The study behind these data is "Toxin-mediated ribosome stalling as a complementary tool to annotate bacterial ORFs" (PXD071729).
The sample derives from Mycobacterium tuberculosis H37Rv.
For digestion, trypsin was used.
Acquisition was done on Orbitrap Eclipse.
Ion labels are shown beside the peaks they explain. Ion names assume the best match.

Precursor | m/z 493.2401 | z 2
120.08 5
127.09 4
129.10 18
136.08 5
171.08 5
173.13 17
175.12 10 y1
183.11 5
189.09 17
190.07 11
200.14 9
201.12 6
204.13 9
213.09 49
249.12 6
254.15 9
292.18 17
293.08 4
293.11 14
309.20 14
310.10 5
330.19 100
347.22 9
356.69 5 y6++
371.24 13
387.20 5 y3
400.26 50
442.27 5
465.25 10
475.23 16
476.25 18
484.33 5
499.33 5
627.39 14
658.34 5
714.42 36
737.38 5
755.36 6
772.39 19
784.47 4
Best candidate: AMAPLDPDR (very likely, 90%)
Chemical formula: C41H68N12O14S
Calculated mass: 984.4699 Da
Mass error: -4.3 ppm
Bond coverage: 3 of 8
Protein: Glucose-6-phosphate 1-dehydrogenase 1 (zwf1, P9WN71)
Protein's organism: Mycobacterium tuberculosis
Precursor neutral mass: 984.466 Da
Stretches of unproven order: A1-A3, P4-D6, P7-D8
Probable second peptide in the scan: ASISGAVPVGK (2+), giving 204.13 [y2], 400.26 [y4], 499.33 [y5], 627.39 [y7], 714.42 [y8]